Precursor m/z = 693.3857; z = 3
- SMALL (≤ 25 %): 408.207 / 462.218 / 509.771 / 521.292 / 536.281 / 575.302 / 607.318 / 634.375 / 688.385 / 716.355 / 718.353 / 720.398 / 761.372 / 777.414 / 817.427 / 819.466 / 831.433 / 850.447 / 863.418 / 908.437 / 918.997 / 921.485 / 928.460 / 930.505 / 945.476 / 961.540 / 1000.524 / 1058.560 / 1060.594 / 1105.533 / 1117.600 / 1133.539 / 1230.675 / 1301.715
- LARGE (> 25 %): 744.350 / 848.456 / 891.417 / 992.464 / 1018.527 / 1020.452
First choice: LQDIGLHAIVPASELLSSSK
Confidence: near certain
Theoretical neutral mass: 2077.1419 Da | Precursor error: -3.2 ppm | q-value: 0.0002 | Observed mass: 2077.135 Da
Annotated peaks: 408.207 is y4, 509.771 is y10++, 521.292 is y5, 634.375 is y6, 777.414 is b7, 831.433 is b8-NH3, 848.456 is b8, 850.447 is y8, 918.997 is y18++, 921.485 is y9, 961.540 is b9, 1000.524 is y10-H2O, 1018.527 is y10, 1060.594 is b10, 1117.600 is y11, 1230.675 is y12, 1301.715 is y13
Looks chimeric with: RLEESEFELQELLGEEK, charge 3, m/z 693.35; its peaks: 462.218 is y4, 575.302 is y5, 688.385 is y6, 744.350 is b6, 817.427 is y7, 891.417 is b7, 945.476 is y8, 1020.452 is b8, 1058.560 is y9, 1133.539 is b9

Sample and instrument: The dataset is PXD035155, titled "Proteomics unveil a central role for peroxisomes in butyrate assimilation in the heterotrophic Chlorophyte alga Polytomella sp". Species sampled: Polytomella sp. SAG 198.80. Conditions of this sample: strain: SAG 198.80; material: cells; medium: HBP medium with butyrate (1 gC/L); time: exponential growth phase. enzyme=trypsin. These spectra were measured on Q Exactive HF.